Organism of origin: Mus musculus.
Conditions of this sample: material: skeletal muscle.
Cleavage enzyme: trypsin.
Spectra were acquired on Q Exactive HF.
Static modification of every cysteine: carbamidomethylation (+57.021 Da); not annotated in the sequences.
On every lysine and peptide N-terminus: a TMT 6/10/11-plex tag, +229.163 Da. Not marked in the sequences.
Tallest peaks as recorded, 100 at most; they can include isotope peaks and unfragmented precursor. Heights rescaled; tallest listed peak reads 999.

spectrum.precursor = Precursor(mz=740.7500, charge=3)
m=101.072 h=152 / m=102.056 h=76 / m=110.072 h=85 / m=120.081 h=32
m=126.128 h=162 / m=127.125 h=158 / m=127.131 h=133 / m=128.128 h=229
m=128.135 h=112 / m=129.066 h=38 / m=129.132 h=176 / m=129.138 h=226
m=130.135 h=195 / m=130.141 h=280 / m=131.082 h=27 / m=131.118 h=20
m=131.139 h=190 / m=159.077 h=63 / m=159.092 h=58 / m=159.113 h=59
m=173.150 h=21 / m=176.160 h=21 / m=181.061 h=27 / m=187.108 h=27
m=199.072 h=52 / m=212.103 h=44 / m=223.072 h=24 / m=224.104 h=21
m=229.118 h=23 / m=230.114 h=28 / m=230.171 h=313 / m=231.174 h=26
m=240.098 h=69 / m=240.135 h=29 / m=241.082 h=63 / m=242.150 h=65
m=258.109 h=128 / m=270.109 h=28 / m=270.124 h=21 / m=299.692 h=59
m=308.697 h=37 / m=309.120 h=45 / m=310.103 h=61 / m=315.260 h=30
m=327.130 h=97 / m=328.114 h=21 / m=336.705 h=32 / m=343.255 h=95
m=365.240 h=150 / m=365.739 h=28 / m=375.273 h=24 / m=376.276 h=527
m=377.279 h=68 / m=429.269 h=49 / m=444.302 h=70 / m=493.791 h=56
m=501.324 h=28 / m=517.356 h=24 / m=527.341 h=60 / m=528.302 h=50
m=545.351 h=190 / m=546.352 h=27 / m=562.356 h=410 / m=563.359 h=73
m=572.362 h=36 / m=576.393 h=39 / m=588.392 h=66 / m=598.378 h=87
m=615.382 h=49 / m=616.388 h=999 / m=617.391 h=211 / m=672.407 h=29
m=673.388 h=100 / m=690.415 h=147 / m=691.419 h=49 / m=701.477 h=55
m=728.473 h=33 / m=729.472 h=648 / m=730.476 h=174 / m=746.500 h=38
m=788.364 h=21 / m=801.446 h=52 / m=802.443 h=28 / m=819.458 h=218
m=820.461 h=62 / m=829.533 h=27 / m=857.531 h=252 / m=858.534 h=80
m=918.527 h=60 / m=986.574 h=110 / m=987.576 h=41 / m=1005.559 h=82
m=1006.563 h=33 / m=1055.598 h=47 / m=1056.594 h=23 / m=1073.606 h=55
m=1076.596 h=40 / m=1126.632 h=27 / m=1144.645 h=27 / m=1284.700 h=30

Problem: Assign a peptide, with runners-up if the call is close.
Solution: LTTALQESAASVEQWK - 99%

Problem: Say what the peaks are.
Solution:
616.388 b4
729.472 b5
376.276 y1
562.356 y2
230.171 cleaved tag
130.141 reporter ion
857.531 b6
128.128 reporter ion
129.138 reporter ion
819.458 y4
617.391 b4 iso1
130.135 reporter ion
131.139 reporter ion
545.351 b3
129.132 reporter ion
730.476 b5 iso1
126.128 reporter ion
127.125 reporter ion
101.072 imm(Q)
690.415 y3
127.131 reporter ion
258.109 int QE
128.135 reporter ion
986.574 b7
673.388 y3-17
343.255 b1
598.378 b4-18
1005.559 y6
858.534 b6 iso1
102.056 imm(E)
563.359 y2 iso1
444.302 b2
240.098 int QE-18
377.279 y1 iso1
588.392 a4
242.150 int LQ
159.077 int SA
820.461 y4 iso1
527.341 b3-18
918.527 y5
159.113 int SV-28
159.092 imm(W)
1073.606 b8
701.477 a5
801.446 y4-18
691.419 y3 iso1
1055.598 b8-18
212.103 int SAA-18
987.576 b7 iso1
1076.596 y7
1006.563 y6 iso1
315.260 a1
1284.700 b11-18
672.407 y3-18
230.114 int SAA
802.443 y4-18 iso1
131.082 int SA-28
187.108 int SV
1126.632 b9-18
546.352 b3 iso1
829.533 a6
1144.645 b9
231.174 cleaved tag iso1
517.356 a3
1056.594 b8-18 iso1
229.118 int VE

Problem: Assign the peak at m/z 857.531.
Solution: Peak m/z 857.531 -> b6: the first 6 residues (LTTALQ), charge 1+.

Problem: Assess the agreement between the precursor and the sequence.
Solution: Since the calculated m/z is 740.7474, the error works out to +3.5 ppm.

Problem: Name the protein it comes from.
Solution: Homer protein homolog 2 (Homer2, Q9QWW1), residues 197 to 212.

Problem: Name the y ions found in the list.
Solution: y1, y2, y3, y4, y5, y6 and y7.